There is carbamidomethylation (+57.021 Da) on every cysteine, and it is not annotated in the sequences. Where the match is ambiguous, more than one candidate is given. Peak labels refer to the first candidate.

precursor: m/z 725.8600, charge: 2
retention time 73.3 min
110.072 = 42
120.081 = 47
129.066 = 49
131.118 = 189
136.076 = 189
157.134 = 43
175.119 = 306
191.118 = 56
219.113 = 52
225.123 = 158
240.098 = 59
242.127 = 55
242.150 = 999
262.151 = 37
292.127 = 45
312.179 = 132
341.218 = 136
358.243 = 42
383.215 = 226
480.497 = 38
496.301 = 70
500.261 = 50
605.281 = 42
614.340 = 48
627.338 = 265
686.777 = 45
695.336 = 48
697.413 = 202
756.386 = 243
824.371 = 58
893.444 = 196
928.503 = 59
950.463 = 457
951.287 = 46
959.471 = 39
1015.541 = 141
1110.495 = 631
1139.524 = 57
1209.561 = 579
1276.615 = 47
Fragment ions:
175.119: y(1)
312.179: y(2)
383.215: y(3)
496.301: y(4)
627.338: y(5)
756.386: y(6)
893.444: y(7)
950.463: y(8)
1110.495: y(9)
1209.561: y(10)
605.281: y(10)++
242.150: b(2)
341.218: b(3)
695.336: b(6)
824.371: b(7)
1139.524: b(10)
225.123: b(2)-NH3
110.072: H immonium
Proposed sequence: LQVCGHEMLAHR - 90%
Mods: only the fixed ones | Elemental formula: C60H99N21O17S2 | Matched intensity: 75% | Protein's organism: Homo sapiens | Neutral mass: 1449.705 Da | Residues the ladder does not order: L1-Q2

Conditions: The sample under study is from Homo sapiens. Recorded for this sample: strain: HEK293T; material: cells; method: Q Exactive, data-dependent MS/MS. Digest: trypsin. For these spectra the fragmentation method was HCD.